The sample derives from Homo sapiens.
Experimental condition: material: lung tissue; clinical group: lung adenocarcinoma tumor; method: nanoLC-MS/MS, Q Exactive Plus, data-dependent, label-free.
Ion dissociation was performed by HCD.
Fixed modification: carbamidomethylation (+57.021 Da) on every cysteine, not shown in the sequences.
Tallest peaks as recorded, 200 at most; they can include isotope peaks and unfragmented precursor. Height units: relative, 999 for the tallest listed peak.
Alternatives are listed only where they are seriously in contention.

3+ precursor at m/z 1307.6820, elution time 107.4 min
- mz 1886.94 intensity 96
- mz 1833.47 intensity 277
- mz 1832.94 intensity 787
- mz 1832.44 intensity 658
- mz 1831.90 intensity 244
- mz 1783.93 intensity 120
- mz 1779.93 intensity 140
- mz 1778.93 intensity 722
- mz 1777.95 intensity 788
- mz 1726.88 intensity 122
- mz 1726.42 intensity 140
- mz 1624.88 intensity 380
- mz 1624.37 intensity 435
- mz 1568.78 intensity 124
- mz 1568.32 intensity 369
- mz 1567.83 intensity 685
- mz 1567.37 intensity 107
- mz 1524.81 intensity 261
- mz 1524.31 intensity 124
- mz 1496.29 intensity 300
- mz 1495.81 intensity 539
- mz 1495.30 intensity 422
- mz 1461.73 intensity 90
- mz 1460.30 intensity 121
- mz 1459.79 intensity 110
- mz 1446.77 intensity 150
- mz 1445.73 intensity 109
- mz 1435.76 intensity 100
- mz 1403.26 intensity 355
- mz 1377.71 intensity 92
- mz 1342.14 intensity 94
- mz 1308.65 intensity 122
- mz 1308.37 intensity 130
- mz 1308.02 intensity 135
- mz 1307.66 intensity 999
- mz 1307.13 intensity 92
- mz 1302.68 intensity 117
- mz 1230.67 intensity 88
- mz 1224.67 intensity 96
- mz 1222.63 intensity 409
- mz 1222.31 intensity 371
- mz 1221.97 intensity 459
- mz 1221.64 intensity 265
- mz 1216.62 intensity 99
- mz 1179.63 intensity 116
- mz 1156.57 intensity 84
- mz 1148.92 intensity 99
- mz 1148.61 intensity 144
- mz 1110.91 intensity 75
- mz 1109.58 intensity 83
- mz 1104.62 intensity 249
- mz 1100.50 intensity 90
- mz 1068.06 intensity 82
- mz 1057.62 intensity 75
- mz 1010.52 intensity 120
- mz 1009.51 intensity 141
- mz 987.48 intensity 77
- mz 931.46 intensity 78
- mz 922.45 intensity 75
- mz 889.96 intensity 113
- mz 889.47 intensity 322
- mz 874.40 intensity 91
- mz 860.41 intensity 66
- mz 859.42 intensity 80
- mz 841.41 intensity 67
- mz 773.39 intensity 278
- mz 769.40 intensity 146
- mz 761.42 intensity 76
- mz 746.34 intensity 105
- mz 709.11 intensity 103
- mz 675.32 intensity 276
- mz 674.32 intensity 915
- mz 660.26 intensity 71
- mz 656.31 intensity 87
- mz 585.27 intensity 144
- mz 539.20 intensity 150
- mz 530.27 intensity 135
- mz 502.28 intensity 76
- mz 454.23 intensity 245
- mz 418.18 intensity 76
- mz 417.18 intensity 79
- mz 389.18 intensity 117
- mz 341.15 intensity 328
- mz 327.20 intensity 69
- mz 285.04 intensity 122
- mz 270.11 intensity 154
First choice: ASVPDGFLSELTQQLAQ(+0.98)ATGKPPQYIAVHVVPDQLMA
Match confidence: 0.45
Runners-up: ASVPDGFLSELTQ(+0.98)QLAQATGKPPQYIAVHVVPDQLMA, probability 0.20; ASVPDGFLSELTQQ(+0.98)LAQATGKPPQYIAVHVVPDQLMA, probability 0.20
The peaks do not settle the modification site.
Precursor neutral mass: 3920.024 Da
Fragment assignments under the best match:
  773.39 y7
  1009.51 y9
  1179.63 y11
  1777.95 y16
  889.47 y16²⁺
  1068.06 y20²⁺
  1224.67 y23²⁺
  1403.26 y26²⁺
  1459.79 y27²⁺
  1524.31 y28²⁺
  1567.83 y29²⁺
  1726.42 y32²⁺
  1783.93 y33²⁺
  1832.44 y34²⁺
  1221.97 y34³⁺
  674.32 b7
  1624.37 b31²⁺
  656.31 b7-H2O
  769.40 b8-H2O
  1568.78 b15-H2O
  417.18 internal-PDGF
  454.23 internal-PDQL
  530.27 internal-PDGFL
  675.32 b7 13C
  889.96 y16²⁺ 13C
  1010.52 y9 13C
  1222.31 y34³⁺ 13C
  1222.63 y34³⁺ 13C2
  1460.30 y27²⁺ 13C
  1524.81 y28²⁺ 13C
  1568.32 y29²⁺ 13C
  1624.88 b31²⁺ 13C
  1832.94 y34²⁺ 13C